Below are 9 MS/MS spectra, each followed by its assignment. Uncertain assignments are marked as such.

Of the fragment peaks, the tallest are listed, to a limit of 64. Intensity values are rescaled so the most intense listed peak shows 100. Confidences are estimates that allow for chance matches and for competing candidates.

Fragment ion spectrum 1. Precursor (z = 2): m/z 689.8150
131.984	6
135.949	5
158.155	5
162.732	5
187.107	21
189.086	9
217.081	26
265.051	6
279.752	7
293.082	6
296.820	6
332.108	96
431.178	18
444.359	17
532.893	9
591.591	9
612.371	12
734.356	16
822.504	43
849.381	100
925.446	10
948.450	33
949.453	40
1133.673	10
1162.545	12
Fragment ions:
m/z 734.356: y6
m/z 849.381: y7 +D
m/z 948.450: y8 +V
m/z 1162.545: y10 +DV
m/z 217.081: b2 +SE
m/z 332.108: b3 +D
m/z 431.178: b4 +V
m/z 189.086: a2
Peptide call: SEDVVDTSANWR 90%

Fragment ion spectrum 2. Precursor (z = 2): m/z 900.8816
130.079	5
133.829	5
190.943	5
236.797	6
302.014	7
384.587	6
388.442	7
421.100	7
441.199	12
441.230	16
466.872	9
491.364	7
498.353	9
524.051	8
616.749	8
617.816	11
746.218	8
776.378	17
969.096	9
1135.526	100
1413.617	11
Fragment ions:
m/z 776.378: y8
m/z 1135.526: y11 +PDF
m/z 1413.617: y13 +YD
Peptide call: GNSEYDPDFSAIADGDK 60%

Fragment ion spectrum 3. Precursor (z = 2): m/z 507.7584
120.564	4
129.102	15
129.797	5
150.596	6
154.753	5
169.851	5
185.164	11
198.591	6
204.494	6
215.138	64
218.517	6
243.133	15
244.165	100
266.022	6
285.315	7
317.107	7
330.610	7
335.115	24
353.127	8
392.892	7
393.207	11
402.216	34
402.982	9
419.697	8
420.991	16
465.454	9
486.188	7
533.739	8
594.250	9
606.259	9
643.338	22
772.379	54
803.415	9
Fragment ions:
m/z 244.165: y2 +PK
m/z 643.338: y6
m/z 772.379: y7 +E
m/z 243.133: b2 +LE
m/z 129.102: y1-H2O
m/z 215.138: a2
Peptide call: LEEGNLDPK 90%

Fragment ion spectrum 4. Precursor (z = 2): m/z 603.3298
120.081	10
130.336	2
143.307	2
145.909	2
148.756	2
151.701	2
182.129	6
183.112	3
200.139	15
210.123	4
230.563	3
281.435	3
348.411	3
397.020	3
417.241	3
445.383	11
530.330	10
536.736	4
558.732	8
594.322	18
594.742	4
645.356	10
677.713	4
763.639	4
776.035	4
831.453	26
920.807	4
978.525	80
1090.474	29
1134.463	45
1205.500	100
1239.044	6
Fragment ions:
m/z 417.241: y3 +LER
m/z 530.330: y4 +L
m/z 645.356: y5 +D
m/z 831.453: y7 +SV
m/z 978.525: y8 +F
m/z 210.123: b2-H2O
m/z 200.139: a2
m/z 594.322: p-H2O²⁺
m/z 120.081: Imm-F
Peptide call: QVFSVDLLER 99%

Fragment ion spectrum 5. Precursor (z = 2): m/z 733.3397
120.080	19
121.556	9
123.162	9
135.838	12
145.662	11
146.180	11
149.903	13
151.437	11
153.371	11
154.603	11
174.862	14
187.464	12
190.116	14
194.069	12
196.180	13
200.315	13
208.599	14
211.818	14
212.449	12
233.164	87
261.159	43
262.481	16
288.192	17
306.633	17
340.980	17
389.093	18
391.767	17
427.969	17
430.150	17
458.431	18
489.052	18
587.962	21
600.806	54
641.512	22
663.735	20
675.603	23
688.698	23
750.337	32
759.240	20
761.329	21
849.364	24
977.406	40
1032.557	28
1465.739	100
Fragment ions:
m/z 761.329: y7
m/z 977.406: y9 +ES
m/z 261.159: b2 +FI
m/z 233.164: a2
m/z 120.080: Imm-F
Peptide call: FIVEESPEDADSK 90%

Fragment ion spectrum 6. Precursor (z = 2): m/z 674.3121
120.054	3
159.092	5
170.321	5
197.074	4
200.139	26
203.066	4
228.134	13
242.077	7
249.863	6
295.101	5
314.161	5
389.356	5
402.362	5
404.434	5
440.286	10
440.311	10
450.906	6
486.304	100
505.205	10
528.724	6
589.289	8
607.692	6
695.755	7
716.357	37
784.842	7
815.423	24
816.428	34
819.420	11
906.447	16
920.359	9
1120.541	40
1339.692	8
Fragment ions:
m/z 486.304: y4
m/z 716.357: y6 +DD
m/z 815.423: y7 +V
m/z 242.077: b3-H2O
m/z 159.092: Imm-W
Peptide call: GSDSWVDDPITR 90%

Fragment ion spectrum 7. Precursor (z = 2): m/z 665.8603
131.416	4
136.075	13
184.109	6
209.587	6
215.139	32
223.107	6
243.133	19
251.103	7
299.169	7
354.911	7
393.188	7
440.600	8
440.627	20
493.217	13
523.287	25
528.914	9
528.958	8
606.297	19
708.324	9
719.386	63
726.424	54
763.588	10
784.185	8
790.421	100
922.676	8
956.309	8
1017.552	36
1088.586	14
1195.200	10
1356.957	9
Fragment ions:
m/z 493.217: y4
m/z 606.297: y5 +I
m/z 719.386: y6 +L
m/z 790.421: y7 +A
m/z 1017.552: y9 +NL
m/z 1088.586: y10 +A
m/z 243.133: b2 +EL
m/z 726.424: y7-CH4SO
m/z 523.287: b5-H2O
m/z 215.139: a2
m/z 299.169: LAN internal
Peptide call: ELANLALIM[Oxidation]GNR 99%

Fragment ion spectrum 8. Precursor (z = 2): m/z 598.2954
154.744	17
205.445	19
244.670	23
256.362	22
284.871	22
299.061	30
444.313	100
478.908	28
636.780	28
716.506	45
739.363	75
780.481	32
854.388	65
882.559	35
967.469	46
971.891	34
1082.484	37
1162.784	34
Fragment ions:
m/z 739.363: y6
m/z 854.388: y7 +D
m/z 967.469: y8 +L
m/z 1082.484: y9 +D
Peptide call: LDLDSTFEQK 90%

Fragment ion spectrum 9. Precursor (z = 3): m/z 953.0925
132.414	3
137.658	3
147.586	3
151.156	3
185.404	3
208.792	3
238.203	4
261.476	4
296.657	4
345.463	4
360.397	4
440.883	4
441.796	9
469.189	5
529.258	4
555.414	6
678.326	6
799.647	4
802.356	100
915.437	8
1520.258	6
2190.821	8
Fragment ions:
m/z 802.356: y7
m/z 915.437: y8 +L
m/z 678.326: y12²⁺
Peptide call: ANEELTESQQQEDPSQQLPNADEEK 60%

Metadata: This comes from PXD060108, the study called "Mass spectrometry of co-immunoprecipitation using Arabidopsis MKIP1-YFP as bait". This sample is of Arabidopsis thaliana origin. Cleaved with trypsin. Acquisition instrument: Q Exactive. Peaks come from MaxQuant's processed lists, in which most multiply charged fragments are given as 1+.